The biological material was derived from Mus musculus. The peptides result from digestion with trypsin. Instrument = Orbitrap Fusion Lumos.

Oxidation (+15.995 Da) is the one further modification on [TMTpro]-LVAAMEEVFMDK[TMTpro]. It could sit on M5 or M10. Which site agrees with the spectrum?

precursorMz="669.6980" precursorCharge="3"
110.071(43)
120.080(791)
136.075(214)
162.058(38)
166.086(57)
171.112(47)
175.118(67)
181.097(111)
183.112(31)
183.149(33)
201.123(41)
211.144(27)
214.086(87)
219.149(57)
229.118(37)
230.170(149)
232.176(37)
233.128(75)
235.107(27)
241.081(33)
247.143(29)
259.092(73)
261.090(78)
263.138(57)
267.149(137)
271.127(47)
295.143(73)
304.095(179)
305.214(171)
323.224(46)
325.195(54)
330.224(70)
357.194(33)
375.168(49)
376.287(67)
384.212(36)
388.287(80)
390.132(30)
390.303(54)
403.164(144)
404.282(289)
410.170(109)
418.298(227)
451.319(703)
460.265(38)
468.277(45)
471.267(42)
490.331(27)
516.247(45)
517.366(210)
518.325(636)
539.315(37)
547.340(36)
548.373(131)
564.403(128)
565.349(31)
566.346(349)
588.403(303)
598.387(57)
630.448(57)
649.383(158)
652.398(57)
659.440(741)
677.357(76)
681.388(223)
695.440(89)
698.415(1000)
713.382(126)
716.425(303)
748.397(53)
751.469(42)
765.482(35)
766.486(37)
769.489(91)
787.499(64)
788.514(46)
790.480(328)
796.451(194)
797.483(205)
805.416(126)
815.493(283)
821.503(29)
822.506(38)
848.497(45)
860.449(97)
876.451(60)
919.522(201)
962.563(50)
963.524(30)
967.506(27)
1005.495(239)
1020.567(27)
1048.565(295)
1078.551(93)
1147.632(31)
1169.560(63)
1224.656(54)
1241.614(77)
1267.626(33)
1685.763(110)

It is M10, and not M5, that fits b5 at 790.480, b6 at 919.522 and b7 at 1048.565. site: M10 | peptide: [TMTpro]-LVAAMEEVFM[Oxidation]DK[TMTpro].

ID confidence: 99%
Assignments: 451.32 [y1]; 566.35 [y2]; 713.38 [y3]; 357.19 [y3 2+]; 860.45 [y4]; 418.30 [b1]; 517.37 [b2]; 588.40 [b3]; 659.44 [b4]; 790.48 [b5]; 919.52 [b6]; 1048.57 [b7]; 1147.63 [b8]; 649.38 [y3-CH4SO]; 325.20 [y3-CH4SO 2+]; 796.45 [y4-CH4SO]; 390.30 [a1]; 1020.57 [a7]; 390.13 [internal MEE]; 403.16 [internal AAME]; 120.08 [Imm-F]; 305.21 [whole tag]